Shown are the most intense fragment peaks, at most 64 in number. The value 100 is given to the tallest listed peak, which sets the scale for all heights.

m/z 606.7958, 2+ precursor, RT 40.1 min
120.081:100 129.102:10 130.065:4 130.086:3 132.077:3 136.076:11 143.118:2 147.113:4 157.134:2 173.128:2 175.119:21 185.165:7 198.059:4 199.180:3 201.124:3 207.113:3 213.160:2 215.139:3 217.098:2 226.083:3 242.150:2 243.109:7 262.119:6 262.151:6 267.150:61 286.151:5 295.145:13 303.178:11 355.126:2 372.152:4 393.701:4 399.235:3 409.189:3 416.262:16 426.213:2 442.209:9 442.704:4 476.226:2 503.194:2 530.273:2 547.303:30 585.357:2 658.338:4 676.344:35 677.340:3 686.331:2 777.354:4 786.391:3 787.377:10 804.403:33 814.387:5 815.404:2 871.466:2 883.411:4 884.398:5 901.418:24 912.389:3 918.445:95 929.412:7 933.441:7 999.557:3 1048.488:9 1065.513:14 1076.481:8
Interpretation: FFNQEMLQR
Estimated probability: 99%
Could also be: n/a
Modified residues: none; Error: +1.1 ppm; Matched intensity: 77%; Backbone bonds with an ion: 8 of 8; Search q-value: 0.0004; Neutral mass: 1211.577 Da; Order not fixed by the main ion series: none
Annotated peaks: 120.081: Imm-F, 175.119: y1, 242.150: int(LQ), 243.109: int(NQ), 262.119: int(FN), 267.150: a2, 286.151: y2-NH3, 295.145: b2, 303.178: y2, 372.152: int(NQE), 393.701: y6-H2O 2+, 399.235: y3-NH3, 409.189: b3, 416.262: y3, 503.194: int(NQEM), 530.273: y4-NH3, 547.303: y4, 658.338: y5-H2O, 676.344: y5, 786.391: y6-H2O, 787.377: y6-NH3, 804.403: y6, 901.418: y7-NH3, 918.445: y7, 1048.488: y8-NH3, 1065.513: y8

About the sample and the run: Protein digestion was performed with trypsin. MS used: Orbitrap Fusion Lumos.